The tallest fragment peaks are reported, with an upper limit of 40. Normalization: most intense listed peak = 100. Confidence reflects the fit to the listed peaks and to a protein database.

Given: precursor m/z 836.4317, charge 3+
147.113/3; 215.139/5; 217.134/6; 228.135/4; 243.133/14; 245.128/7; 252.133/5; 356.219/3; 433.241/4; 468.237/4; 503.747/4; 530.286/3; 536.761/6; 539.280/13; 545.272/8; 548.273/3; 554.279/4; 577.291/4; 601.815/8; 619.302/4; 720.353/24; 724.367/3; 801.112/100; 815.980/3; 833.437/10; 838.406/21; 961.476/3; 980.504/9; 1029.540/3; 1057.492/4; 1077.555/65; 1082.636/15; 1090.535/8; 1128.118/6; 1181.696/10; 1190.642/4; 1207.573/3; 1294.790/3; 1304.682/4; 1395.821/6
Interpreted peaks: y1 at 147.113; y5 at 433.241; y6 at 548.273; y7 at 619.302; y8 at 720.353; y9 at 833.437; y10 at 980.504; y11 at 1077.555; y11++ at 539.280; y12 at 1190.642; y13 at 1304.682; b2 at 243.133; b3 at 356.219; b5 at 530.286; b9 at 961.476; b10 at 1090.535; a2 at 215.139; int PF-CO at 217.134; int IN at 228.135; int PF at 245.128
Likeliest peptide: IELSSTTQTEINLPFITADASGAK - near certain
PTMs: none
Monoisotopic mass: 2506.2803 Da
Precursor mass error: -2.8 ppm
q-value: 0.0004
Residues whose order the peaks leave open: I1-E2, T6-T9, A20-A23

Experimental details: Organism(s): Arabidopsis thaliana. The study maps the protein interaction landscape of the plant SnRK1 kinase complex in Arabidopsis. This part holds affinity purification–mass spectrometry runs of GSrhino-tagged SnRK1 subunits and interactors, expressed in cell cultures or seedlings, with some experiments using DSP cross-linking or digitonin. The protease used was trypsin.